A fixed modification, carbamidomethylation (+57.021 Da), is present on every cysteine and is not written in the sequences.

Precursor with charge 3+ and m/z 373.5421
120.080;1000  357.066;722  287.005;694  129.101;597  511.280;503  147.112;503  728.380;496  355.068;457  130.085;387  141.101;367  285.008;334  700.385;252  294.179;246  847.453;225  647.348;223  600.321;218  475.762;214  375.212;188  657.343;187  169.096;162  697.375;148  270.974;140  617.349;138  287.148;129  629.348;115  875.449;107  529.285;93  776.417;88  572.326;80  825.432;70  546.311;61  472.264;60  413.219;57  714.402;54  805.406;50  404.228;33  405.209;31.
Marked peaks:
147.112 y1
294.179 y2
647.348 y6
475.762 y8++
511.280 y9++
169.096 b2
472.264 b4
697.375 b7
825.432 b8
413.219 b8++
129.101 y1-H2O
130.085 y1-NH3
404.228 y3-H2O
405.209 y3-NH3
141.101 a2
375.212 int. AFR
120.080 immonium F
Proposed peptide: PAFRPGAQFK
ID confidence: 0.99
Molecular formula: C53H79N15O12 | Mass error: +1.1 ppm | Explained intensity: 51% | Backbone bonds with an ion: 6 of 9 | Observed mass: 1117.604 Da | Specificity: one end was not made by the enzyme | Order not shown by the fragments: F3-R4, P5-A7

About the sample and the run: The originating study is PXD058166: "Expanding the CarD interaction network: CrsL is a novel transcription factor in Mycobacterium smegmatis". Sample: Mycolicibacterium smegmatis. Sample details: material: cells; genotype: CarD-FLAG; treatment: anhydrotetracycline induction; dose: 1 ng/mL anhydrotetracycline; time: exponential phase (6 h); medium: Middlebrook 7H9 with 0.2% glycerol and 0.05% Tween 80; extract: anti-FLAG immunoprecipitation eluate. For digestion, trypsin was used. Measured on Orbitrap Fusion Lumos (HCD).